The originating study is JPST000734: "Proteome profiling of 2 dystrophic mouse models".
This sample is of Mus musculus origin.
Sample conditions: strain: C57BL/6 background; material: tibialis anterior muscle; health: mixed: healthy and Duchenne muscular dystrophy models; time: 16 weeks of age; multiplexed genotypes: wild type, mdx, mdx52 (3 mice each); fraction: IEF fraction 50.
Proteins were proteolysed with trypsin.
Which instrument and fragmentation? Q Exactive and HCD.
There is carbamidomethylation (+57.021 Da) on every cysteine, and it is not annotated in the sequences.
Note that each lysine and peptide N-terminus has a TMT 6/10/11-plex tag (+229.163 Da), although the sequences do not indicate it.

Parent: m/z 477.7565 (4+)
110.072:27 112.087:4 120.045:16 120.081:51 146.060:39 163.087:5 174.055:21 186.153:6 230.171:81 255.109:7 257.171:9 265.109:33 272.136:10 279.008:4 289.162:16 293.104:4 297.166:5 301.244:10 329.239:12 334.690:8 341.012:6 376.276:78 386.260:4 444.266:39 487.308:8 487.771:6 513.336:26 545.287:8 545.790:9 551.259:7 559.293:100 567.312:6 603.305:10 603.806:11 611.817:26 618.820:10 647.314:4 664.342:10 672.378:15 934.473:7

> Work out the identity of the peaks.
y1 +K at 376.276; y2 +H at 513.336; y2++ at 257.171; y5++ +RDW[Trp->Kynurenin] at 487.771; y6++ +D at 545.287; y7++ +F at 618.820; b1 +V at 329.239; b2 +D at 444.266; b3 +D at 559.293; b4 +L at 672.378; b6 +FD at 934.473; b7++ +R at 545.790; b8++ +D at 603.305; a1 at 301.244; internal-DR at 272.136; imm. H at 110.072; imm. R-NH3 at 112.087; imm. F at 120.081; whole tag at 230.171; b8++ 13C at 603.806

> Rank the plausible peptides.
VDDLFDRDW[Trp->Kynurenin]HK, probability 0.90

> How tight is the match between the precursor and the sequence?
From the calculated m/z, 477.7559, an error of +1.4 ppm follows.

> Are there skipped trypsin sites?
1 missed, following R7.

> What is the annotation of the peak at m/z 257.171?
You are looking at y2++ at m/z 257.171, which corresponds to the last 2 residues (HK), charge 2+.